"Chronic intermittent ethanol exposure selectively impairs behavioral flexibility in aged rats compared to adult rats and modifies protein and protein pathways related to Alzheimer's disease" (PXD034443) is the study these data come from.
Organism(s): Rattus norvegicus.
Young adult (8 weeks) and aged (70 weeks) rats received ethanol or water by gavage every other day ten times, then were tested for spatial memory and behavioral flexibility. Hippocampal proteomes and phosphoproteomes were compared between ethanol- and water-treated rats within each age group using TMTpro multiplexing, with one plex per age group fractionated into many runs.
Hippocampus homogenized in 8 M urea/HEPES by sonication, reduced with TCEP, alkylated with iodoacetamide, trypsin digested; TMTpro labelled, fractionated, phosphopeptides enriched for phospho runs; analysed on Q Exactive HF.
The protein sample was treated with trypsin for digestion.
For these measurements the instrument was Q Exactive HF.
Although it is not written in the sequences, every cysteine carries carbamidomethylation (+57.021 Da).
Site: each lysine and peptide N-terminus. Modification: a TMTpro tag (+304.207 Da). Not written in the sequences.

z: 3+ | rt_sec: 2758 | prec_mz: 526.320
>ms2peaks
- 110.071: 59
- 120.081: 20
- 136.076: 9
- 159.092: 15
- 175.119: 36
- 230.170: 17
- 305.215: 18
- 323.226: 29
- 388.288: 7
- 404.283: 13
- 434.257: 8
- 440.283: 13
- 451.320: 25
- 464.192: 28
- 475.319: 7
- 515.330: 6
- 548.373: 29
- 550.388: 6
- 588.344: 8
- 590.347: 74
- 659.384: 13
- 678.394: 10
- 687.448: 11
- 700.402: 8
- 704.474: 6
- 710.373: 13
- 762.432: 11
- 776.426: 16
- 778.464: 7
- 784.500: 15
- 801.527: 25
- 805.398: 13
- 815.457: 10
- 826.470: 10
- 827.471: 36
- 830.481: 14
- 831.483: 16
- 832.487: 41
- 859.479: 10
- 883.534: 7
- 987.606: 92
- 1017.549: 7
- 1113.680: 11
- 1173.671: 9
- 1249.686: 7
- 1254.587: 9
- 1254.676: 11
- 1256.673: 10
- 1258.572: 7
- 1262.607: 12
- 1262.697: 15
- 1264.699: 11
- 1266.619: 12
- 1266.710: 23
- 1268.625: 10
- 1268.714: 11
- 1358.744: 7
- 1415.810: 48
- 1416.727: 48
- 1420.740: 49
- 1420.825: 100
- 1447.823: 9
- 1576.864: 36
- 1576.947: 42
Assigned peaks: 987.606 y5; 590.347 b3; 1576.947 p; 175.119 y1; 801.527 y4; 305.215 tag ion; 776.426 b4; 784.500 y4-NH3; 159.092 immonium W; 404.283 b1; 687.448 y3-NH3; 1173.671 y7; 475.319 b2; 704.474 y3
Possible sequences:
1. VADWPPKR, probability 99%
Bond coverage: 6 of 7 | Source protein: Signal-induced proliferation-associated 1 like 3 (Sipa1l3, F1LYG2) | Protein positions: 77-84 | Species: Rattus norvegicus | Neutral mass: 1575.938 Da | Stretches of unproven order: P6-K7